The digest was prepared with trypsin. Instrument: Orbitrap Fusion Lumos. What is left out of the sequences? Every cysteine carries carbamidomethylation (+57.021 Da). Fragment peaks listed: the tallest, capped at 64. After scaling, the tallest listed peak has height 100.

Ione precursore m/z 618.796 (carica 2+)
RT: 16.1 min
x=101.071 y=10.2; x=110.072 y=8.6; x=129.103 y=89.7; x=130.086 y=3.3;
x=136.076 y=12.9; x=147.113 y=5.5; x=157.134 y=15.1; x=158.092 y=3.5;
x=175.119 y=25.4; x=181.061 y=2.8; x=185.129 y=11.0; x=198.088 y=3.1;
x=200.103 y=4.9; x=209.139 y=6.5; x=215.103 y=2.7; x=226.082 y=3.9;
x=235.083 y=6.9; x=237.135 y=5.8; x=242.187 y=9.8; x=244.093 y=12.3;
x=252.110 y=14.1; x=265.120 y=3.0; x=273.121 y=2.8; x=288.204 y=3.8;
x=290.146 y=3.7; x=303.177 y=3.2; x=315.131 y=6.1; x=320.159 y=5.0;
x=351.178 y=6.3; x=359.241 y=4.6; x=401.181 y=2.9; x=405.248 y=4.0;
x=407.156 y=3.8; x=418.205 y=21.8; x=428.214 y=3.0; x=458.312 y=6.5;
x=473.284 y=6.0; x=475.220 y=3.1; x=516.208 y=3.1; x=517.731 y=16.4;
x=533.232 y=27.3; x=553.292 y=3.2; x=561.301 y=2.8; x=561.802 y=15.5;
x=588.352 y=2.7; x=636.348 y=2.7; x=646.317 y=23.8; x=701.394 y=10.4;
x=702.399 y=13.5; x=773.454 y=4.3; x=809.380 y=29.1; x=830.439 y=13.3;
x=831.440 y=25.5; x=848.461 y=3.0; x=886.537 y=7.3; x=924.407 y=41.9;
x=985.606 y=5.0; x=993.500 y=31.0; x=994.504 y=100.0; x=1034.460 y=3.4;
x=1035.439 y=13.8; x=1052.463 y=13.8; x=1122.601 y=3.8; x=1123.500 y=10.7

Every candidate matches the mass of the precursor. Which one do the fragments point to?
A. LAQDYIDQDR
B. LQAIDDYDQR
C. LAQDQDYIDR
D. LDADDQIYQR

Choose A, LAQDYIDQDR. The matched b and y ions number 11 for A, 5 for B, 8 for C and 3 for D.

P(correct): 0.99
Annotated peaks:
924.407 → y7
809.380 → y6
533.232 → y4
175.119 → y1
646.317 → y5
418.205 → y3
517.731 → y8-H2O²⁺
157.134 → a2
1035.439 → y8-NH3
1052.463 → y8
136.076 → imm(Y)
185.129 → b2
1123.500 → y9
101.071 → imm(Q)
315.131 → internal AQD
407.156 → internal QDY
290.146 → y2
158.092 → y1-NH3
1034.460 → y8-H2O
516.208 → y4-NH3
428.214 → b4
401.181 → y3-NH3
273.121 → y2-NH3